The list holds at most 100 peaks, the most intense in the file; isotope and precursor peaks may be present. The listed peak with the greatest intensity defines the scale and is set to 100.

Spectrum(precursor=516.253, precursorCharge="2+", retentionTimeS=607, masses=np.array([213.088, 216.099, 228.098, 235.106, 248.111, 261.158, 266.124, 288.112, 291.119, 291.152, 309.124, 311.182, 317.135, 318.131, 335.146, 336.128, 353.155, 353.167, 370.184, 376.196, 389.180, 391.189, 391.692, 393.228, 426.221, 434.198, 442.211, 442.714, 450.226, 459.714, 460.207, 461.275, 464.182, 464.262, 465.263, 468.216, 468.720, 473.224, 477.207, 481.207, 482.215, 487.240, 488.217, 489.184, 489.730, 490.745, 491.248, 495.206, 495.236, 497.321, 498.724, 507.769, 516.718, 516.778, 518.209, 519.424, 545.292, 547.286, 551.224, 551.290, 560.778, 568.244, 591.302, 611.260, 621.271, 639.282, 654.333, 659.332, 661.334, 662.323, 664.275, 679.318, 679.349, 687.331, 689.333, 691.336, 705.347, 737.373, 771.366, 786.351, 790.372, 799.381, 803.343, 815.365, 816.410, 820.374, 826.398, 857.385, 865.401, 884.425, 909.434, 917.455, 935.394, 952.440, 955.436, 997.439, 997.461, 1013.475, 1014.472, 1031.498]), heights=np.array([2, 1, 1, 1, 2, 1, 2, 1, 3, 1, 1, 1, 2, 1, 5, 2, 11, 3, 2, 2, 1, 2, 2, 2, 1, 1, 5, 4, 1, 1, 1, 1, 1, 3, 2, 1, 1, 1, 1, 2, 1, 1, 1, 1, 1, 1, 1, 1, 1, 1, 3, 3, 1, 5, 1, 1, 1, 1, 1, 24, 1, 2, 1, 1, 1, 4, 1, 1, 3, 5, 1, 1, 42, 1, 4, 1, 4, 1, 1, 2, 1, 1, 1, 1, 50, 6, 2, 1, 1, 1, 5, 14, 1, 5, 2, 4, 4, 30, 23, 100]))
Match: NTHQSAFAR [0.99]
PTMs: none
Monoisotopic mass: 1030.4944 Da
Backbone bonds with an ion: 8 of 8
Protein: P-type Ca(2+) transporter (Amuc_0218, B2UMB2)
Species: Akkermansia muciniphila
Neutral mass: 1030.491 Da
What each peak is: 216.099 is b(2); 266.124 is int(HQ); 335.146 is b(3)-18; 336.128 is b(3)-17; 353.155 is b(3); 376.196 is y(3)-17; 393.228 is y(3); 450.226 is y(8)-18^2; 464.182 is b(4)-17; 464.262 is y(4); 481.207 is b(4); 551.224 is b(5)-17; 551.290 is y(5); 568.244 is b(5); 621.271 is b(6)-18; 639.282 is b(6); 661.334 is y(6)-18; 662.323 is y(6)-17; 679.349 is y(6); 786.351 is b(7); 799.381 is y(7)-17; 816.410 is y(7); 857.385 is b(8); 917.455 is y(8); 1031.498 is p

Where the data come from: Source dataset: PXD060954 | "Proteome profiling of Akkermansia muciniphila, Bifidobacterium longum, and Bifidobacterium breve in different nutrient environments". The biological material was derived from Akkermansia muciniphila ATCC BAA-835. Experimental condition: strain: ATCC BAA-835; treatment: monoculture; medium: BHI base medium; material: cell pellet; time: 24 h. The protease used was trypsin. Spectra from timsTOF Pro.